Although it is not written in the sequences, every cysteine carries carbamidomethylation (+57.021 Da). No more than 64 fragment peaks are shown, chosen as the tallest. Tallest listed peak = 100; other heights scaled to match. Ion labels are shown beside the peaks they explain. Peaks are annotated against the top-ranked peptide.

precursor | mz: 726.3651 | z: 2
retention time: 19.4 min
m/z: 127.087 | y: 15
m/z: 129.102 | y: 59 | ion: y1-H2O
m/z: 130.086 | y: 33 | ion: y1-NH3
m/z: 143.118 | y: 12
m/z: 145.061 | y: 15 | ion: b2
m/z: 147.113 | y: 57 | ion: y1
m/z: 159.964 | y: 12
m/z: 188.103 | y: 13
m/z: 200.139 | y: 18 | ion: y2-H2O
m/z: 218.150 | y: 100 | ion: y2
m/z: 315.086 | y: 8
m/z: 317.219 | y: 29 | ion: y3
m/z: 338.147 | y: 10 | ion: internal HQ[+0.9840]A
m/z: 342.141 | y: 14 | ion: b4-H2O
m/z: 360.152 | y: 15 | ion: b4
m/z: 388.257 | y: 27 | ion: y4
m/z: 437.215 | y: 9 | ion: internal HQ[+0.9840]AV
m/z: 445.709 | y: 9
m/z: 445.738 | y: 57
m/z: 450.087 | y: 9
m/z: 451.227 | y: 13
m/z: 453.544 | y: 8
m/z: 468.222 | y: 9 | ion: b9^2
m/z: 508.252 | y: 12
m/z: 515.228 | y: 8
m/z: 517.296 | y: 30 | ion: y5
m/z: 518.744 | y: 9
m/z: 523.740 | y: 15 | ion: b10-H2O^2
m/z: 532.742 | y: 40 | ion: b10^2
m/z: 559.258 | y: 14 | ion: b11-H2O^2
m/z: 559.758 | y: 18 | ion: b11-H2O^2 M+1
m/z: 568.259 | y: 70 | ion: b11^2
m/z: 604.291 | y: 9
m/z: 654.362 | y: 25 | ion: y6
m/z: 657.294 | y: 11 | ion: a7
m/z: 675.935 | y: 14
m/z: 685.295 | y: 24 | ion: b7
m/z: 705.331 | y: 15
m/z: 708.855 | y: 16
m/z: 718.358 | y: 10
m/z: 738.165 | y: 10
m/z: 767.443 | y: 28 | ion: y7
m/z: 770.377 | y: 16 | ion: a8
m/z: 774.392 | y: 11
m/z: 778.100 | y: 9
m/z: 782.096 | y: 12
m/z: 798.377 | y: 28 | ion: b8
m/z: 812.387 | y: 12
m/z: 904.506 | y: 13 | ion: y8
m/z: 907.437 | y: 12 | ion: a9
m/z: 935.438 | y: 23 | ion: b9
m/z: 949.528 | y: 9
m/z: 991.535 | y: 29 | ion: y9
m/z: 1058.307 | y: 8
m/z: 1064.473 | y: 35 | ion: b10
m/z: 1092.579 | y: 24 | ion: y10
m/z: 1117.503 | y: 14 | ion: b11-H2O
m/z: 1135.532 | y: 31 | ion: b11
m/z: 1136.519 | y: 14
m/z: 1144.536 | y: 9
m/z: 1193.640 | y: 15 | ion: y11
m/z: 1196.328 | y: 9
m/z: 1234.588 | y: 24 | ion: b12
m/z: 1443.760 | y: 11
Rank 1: GSNTTSHLHQ[+0.9840]AVAK (prob. 0.99)
Mods: deamidation on Q10
Molecular formula: C60H98N20O22
Theoretical neutral mass: 1450.7165 Da
Precursor error: -0.6 ppm
Share of listed intensity explained: 72%
Neutral mass: 1450.716 Da

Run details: The sample comes from Homo sapiens. The sample: clinical group: histologically normal; time: adult; material: heart; extract: basic reversed-phase peptide fractionation; method: basic reversed-phase fractionation, LTQ Orbitrap Elite; fraction: 23. The protease here was trypsin. Ions fragmented via HCD.